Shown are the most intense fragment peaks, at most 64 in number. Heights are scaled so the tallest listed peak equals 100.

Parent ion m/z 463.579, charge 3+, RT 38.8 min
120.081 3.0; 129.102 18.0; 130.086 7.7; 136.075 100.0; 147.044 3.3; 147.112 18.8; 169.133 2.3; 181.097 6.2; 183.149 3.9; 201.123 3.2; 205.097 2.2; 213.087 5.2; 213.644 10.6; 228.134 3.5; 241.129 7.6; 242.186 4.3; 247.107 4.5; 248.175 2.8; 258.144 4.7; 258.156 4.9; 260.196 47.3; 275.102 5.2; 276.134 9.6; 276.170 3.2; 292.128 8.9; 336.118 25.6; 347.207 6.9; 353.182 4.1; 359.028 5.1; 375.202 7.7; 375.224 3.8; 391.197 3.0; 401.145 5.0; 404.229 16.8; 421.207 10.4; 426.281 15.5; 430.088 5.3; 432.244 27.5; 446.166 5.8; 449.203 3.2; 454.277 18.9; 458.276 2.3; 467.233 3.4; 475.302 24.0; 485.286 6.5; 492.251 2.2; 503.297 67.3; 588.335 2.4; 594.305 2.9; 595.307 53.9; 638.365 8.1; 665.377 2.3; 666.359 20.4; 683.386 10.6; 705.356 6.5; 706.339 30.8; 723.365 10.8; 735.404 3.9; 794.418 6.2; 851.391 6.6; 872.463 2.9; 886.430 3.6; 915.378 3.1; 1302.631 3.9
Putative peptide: KFGAVYQYGDIK - 0.99
Molecular formula: C66H97N15O18
Share of listed intensity explained: 76%
Bonds covered: 9 of 11
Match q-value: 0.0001
Protein: Thioredoxin reductase (trxB, P66010)
Species: Staphylococcus aureus
Order not fixed by the main ion series: K1-F2, G3-A4
Peak labels: 136.075 [Imm-Y]; 503.297 [b(5)]; 595.307 [y(5)]; 260.196 [y(2)]; 706.339 [y(6)-NH3]; 432.244 [y(4)]; 336.118 [int YGD]; 475.302 [a(5)]; 666.359 [b(6)]; 147.112 [y(1)]; 129.102 [y(1)-H2O]; 404.229 [b(4)]; 723.365 [y(6)]; 276.134 [int FGA]; 292.128 [int YQ]; 638.365 [a(6)]; 375.202 [int FGAV]; 130.086 [y(1)-NH3]; 485.286 [b(5)-H2O]; 705.356 [y(6)-H2O]; 794.418 [b(7)]; 258.156 [b(2)-H2O]; 242.186 [y(2)-H2O]; 353.182 [y(6)-H2O 2+]; 375.224 [y(3)]; 886.430 [y(7)]; 228.134 [int GAV]; 276.170 [b(2)]; 449.203 [int YGDI]; 120.081 [Imm-F]; 391.197 [int VYQ]; 248.175 [a(2)]; 205.097 [int FG]

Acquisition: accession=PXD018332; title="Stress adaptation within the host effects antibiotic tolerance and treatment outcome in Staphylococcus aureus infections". The sample was taken from Staphylococcus aureus. The sample: extract: insoluble protein fraction, trypsin digest. Proteolysis: trypsin. Recorded on Q Exactive.